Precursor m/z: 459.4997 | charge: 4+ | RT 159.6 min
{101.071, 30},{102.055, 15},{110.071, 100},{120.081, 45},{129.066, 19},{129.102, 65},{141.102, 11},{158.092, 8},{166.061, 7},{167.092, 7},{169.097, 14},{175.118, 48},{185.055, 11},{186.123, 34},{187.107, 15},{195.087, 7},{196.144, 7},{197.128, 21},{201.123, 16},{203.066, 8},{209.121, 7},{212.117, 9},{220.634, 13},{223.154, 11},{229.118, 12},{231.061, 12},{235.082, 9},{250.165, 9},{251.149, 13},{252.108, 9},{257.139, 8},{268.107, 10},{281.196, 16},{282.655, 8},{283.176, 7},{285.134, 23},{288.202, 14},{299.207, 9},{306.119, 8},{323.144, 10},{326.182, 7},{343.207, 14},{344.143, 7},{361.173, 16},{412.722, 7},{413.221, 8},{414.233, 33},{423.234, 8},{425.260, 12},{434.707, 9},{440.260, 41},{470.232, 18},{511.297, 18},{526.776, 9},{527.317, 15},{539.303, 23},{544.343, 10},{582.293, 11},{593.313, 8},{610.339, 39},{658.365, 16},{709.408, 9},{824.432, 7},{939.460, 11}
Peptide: GKIDIQQLDDVANHLR
Posterior probability: 99%
Other contenders: none in contention
Modified residues: none; Formula: C78H131N25O26; Monoisotopic mass: 1833.9697 Da; Precursor error: -0.0 ppm; Intensity explained: 55%; Bond coverage: 13 of 15; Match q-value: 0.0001; Precursor neutral mass: 1833.970 Da; Order not fixed by the main ion series: G1-K2
Peak assignments: 101.071 immonium Q | 110.071 immonium H | 141.102 b_3-18(2+) | 158.092 y_1-17 | 169.097 b_2-17 | 175.118 y_1 | 186.123 b_2 | 201.123 internal ID-28 | 203.066 internal DD-28 | 223.154 internal HL-28 | 229.118 internal ID | 231.061 internal DD | 251.149 internal HL | 252.108 internal NH | 281.196 b_3-18 | 288.202 y_2 | 299.207 b_3 | 323.144 internal ANH | 344.143 internal LDD | 412.722 y_7(2+) | 413.221 y_14(4+) | 414.233 b_4 | 425.260 y_3 | 470.232 y_8(2+) | 526.776 y_9(2+) | 527.317 b_5 | 539.303 y_4 | 582.293 y_10-17(2+) | 610.339 y_5 | 709.408 y_6 | 824.432 y_7 | 939.460 y_8

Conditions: The sample analysed here came from Brugia malayi. Sample conditions: material: whole worms; time: adult male; treatment: PNGase F deglycosylation in 18O water; extract: total tryptic peptides (no enrichment). Protease: trypsin. The measurements were made on Q Exactive.